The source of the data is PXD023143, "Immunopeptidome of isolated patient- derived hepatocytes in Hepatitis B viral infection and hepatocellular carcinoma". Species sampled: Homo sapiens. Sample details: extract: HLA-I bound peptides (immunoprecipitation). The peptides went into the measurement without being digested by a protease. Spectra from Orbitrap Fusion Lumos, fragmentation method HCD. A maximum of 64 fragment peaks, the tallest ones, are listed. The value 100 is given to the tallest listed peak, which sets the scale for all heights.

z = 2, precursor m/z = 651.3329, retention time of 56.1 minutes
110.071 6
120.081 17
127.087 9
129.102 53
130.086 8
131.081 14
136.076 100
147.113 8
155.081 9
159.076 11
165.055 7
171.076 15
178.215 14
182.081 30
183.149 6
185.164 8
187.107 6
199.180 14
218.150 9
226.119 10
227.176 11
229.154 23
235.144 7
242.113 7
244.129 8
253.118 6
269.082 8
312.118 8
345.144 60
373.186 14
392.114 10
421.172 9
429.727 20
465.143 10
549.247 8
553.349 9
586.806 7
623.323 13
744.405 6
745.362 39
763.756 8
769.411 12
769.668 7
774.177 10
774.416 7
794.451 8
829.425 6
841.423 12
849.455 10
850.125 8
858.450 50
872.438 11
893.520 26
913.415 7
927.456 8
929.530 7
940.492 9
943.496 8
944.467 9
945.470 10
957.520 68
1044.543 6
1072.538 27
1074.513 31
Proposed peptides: {"KVM(ox)QQNLVYY": 0.99}
PTMs: oxidation on M3
Molecular formula: C59H92N14O17S
Monoisotopic mass: 1300.6486 Da
Share of listed intensity explained: 44%
Cleavages seen: 5 of 9
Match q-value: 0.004
Protein: Cartilage-associated protein (CRTAP, O75718)
Protein positions: 329-338
Protein's organism: Homo sapiens
Observed mass: 1300.651 Da
Residues whose order the peaks leave open: K1-M3, Q4-N6
Marked peaks: Y immonium = 136.076, b8 = 957.520, y2 = 345.144, b7 = 858.450, b6 = 745.362, y1 = 182.081, b8-CH4SO = 893.520, b7²⁺ = 429.727, b6²⁺ = 373.186, b7-NH3 = 841.423, b8-NH3 = 940.492, b7-CH4SO = 794.451, y7 = 927.456